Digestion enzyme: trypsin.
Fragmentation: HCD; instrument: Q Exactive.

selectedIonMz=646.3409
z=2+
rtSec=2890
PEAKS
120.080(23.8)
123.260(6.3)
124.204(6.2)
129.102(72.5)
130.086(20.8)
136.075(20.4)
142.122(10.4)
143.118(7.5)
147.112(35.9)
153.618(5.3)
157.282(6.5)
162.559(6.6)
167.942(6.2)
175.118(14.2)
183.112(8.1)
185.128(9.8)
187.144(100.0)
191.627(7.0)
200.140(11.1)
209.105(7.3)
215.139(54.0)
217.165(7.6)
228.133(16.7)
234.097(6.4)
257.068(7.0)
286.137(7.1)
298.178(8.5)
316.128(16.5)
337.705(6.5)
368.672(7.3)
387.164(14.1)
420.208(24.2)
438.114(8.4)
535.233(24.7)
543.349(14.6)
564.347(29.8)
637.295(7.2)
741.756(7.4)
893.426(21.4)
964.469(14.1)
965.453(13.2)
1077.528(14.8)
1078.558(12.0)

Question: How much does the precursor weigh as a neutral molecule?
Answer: A neutral mass of 1290.667 Da follows from (m/z − 1.00728) × 2.

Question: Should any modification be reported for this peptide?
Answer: Yes, report deamidation on N9.

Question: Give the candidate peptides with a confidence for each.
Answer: {"TILASGTLN(deam)GTDK": "high, 99%"}

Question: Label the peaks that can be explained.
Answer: 147.112 -> y1 | 420.208 -> y4 | 535.233 -> y5 | 893.426 -> y9 | 964.469 -> y10 | 1077.528 -> y11 | 215.139 -> b2 | 129.102 -> y1-H2O | 130.086 -> y1-NH3 | 187.144 -> a2 | 185.128 -> internal LA | 286.137 -> internal LN(deam)G

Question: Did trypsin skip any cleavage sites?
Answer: None.

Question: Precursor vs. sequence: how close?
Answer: Taking 646.3406 as the calculated m/z, the error equals +0.4 ppm.